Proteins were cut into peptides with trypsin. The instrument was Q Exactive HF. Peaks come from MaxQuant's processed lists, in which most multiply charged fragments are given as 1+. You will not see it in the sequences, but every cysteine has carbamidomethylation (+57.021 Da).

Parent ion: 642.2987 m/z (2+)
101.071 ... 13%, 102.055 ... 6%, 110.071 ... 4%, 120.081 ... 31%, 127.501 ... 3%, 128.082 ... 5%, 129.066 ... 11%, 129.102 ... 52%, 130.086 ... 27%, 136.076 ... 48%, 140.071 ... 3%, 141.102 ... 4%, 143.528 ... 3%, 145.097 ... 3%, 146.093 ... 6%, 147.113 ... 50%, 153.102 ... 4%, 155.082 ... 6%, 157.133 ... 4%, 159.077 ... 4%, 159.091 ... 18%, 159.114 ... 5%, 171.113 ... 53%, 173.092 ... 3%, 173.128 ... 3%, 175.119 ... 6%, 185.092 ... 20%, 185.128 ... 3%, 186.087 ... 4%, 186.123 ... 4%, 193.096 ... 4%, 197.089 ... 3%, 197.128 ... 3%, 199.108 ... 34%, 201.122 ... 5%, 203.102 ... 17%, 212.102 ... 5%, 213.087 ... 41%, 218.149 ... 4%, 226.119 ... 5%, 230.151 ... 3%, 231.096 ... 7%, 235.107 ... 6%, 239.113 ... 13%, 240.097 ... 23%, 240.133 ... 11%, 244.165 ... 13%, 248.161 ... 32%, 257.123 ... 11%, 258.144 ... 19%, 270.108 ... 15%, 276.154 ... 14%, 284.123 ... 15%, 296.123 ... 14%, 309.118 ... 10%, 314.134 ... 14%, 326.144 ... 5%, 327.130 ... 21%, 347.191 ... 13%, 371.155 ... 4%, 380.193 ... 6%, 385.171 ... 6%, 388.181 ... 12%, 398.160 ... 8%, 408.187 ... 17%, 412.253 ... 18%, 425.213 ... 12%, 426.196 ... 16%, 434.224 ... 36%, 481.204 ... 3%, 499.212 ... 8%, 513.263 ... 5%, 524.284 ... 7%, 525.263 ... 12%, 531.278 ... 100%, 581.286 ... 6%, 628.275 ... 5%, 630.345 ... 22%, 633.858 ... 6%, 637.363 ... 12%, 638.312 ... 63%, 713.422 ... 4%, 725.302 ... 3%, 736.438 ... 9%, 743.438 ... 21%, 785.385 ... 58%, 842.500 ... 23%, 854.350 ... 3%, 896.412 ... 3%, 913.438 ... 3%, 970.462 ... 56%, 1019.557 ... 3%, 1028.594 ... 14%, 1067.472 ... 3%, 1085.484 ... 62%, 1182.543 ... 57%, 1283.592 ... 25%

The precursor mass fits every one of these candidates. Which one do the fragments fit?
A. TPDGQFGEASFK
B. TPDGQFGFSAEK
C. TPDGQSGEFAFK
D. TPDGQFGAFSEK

Choice B (TPDGQFGFSAEK).

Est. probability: 99%
Assigned peaks: imm Q 101.071, imm E 102.055, imm F 120.081, y1-H2O 129.102, y1-NH3 130.086, y1 147.113, int SA 159.077, a2 171.113, int PD-CO 185.092, int GQ 186.087, b2 199.108, int PD 213.087, int FS 235.107, y2-H2O 258.144, int PDG 270.108, y2 276.154, b3-H2O 296.123, b3 314.134, y3 347.191, b4 371.155, y4 434.224, b5-H2O 481.204, b5 499.212, y5 581.286, b6-H2O 628.275, y6 638.312, y7 785.385, y8-NH3 896.412, y8 913.438, y9 970.462, y10-H2O 1067.472, y10 1085.484, y11 1182.543, parent 1283.592